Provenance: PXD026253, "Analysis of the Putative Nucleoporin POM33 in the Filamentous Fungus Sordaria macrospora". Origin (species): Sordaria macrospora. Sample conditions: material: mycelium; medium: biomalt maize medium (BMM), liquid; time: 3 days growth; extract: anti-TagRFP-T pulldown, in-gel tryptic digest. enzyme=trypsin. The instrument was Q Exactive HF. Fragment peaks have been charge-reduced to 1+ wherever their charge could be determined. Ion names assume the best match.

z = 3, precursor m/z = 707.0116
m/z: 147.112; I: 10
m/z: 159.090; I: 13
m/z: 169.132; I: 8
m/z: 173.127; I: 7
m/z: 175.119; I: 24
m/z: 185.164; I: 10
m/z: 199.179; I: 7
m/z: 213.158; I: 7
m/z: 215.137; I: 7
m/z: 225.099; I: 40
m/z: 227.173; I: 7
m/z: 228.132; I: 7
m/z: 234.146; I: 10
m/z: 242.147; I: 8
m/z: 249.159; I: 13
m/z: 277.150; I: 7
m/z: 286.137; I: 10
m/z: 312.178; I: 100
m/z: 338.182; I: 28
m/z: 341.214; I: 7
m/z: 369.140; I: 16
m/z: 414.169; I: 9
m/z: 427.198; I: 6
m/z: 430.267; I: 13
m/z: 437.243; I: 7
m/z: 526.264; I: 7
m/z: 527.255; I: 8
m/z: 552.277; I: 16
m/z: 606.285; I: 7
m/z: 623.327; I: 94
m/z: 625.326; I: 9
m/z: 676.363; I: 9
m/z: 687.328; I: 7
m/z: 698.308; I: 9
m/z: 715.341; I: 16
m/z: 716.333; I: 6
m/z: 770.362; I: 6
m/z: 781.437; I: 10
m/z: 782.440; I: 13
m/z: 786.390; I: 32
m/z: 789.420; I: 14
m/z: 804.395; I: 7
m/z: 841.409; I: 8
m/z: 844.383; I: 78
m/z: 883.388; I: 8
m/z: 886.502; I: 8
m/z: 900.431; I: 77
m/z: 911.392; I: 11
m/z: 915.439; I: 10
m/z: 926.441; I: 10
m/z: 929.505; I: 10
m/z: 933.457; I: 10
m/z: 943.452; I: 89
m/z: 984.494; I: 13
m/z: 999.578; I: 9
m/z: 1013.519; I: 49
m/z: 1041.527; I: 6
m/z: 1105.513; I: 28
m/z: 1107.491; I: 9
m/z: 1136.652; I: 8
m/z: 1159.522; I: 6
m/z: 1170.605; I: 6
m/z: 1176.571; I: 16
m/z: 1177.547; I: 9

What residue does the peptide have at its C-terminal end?
The residue is arginine (R).

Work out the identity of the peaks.
y1 175.119, y2 312.178, y5 623.327, y6 786.390, y7 900.431, y8 1013.519, y9 1176.571, b2 225.099, b3 338.182, b5 552.277, b6 715.341, b7 844.383, b8 943.452, internal IV-CO 185.164, internal IV 213.158, internal IN 228.132

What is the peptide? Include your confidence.
#1 SHIVDYEVYINYPVDHR | 99%

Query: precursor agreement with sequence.
That is an error of -1.9 ppm, since the calculated m/z is 707.0130.

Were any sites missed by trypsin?
Missed sites: 0.

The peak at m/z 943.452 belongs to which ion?
The peak at m/z 943.452 belongs to b8, i.e. the first 8 residues (SHIVDYEV), charge 1+.

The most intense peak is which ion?
mz=312.178; ion=y2; description=the last 2 residues (HR), charge 1+